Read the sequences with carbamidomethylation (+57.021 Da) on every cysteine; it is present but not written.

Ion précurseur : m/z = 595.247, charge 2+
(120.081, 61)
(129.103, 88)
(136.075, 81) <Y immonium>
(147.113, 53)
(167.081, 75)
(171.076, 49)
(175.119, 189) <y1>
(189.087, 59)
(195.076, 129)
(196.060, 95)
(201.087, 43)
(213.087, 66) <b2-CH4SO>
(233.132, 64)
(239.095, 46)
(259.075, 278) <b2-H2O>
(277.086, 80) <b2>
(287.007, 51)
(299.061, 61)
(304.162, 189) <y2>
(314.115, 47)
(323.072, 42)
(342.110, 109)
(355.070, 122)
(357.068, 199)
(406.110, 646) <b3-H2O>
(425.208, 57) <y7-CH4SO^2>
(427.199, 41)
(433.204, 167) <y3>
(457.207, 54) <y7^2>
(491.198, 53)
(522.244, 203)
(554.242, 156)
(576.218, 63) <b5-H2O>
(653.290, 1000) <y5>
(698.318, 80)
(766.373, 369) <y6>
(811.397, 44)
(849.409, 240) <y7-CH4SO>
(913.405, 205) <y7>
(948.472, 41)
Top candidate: EM(ox)M(ox)LGYEER 0.99
Theoretical neutral mass: 1188.4791 Da
Cleavages seen: 6 of 8
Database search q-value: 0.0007
Source protein: Universal stress protein A-like protein (AWC38_SpisGene12191, A0A2B4S1F9)
Residues: 80-88
Taxon: Stylophora pistillata
Order not shown by the fragments: E1-M2, G5-Y6

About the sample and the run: Organism of origin: Stylophora pistillata. Tissue lysed in 5% SDS buffer with grinding and sonication, reduced (DTT), alkylated (IAA), ethanol-precipitated, digested with trypsin, C18 SPE desalted; label-free LC-MS/MS on Q Exactive HF (P. damicornis) and Orbitrap Fusion Lumos. Experimental condition: material: whole body tissue; treatment: seawater pCO2 ~480 ppm (control); time: 62 days; medium: seawater at 28 C; method: Q Exactive HF, label-free. Proteins were digested with trypsin. Fragmentation | HCD.